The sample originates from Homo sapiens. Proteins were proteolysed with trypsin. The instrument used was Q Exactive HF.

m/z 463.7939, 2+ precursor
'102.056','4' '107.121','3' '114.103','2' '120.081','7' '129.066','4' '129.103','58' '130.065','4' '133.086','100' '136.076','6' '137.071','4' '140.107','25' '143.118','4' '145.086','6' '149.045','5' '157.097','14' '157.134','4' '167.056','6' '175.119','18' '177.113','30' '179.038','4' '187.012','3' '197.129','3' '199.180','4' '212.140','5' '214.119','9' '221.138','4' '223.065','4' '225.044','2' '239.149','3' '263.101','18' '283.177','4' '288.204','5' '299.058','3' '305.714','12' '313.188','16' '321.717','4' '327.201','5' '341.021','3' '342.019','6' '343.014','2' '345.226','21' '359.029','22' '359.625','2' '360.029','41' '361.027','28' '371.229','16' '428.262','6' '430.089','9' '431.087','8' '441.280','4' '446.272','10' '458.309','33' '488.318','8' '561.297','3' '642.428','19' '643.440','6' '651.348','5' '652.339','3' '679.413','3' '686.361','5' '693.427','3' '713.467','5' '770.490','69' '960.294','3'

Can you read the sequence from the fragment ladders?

The neutral mass calculated from the precursor m/z 463.7939 and charge 2+ is 925.573 Da.

y series, read from the C-terminus, beginning at water plus a proton (19.018):
y1 175.119: +156.101 = R
y2 288.204: +113.085 = L/I
y3 345.226: +57.022 = G
y4 458.309: +113.083 = L/I
y(n) 642.428: +184.119 = perhaps A + L/I (order unknown)
y(n) 713.467: +71.039 = A
y(n) 770.490: +57.023 = G
From the last y ion to the whole peptide (MH+): 156.09 = perhaps R, or G + V (order unknown)

From the N-terminus, the b series, with one proton (1.007) as its origin:
b(n) 157.097: +156.090 = perhaps R, or G + V (order unknown)
b(n) 214.119: +57.022 = G

The steps fix {156.090}GA{184.119}LGLR, where a mass stands for residues that they leave open. L is written for L/I.

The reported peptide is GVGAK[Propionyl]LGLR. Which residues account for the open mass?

Gap 156.090 -> GV (156.090)
Gap 184.119 -> K[Propionyl] (184.121)
Calculated mass 925.571 Da; observed 925.573 Da.

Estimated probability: 90%
Peak labels:
y1	175.119
y2	288.204
y3	345.226
y4	458.309
y5	642.428
y5^2	321.717
y6	713.467
y7	770.490
b2	157.097
b3	214.119
y4-17	441.280
a2	129.103
internal-GAK[Propionyl]	313.188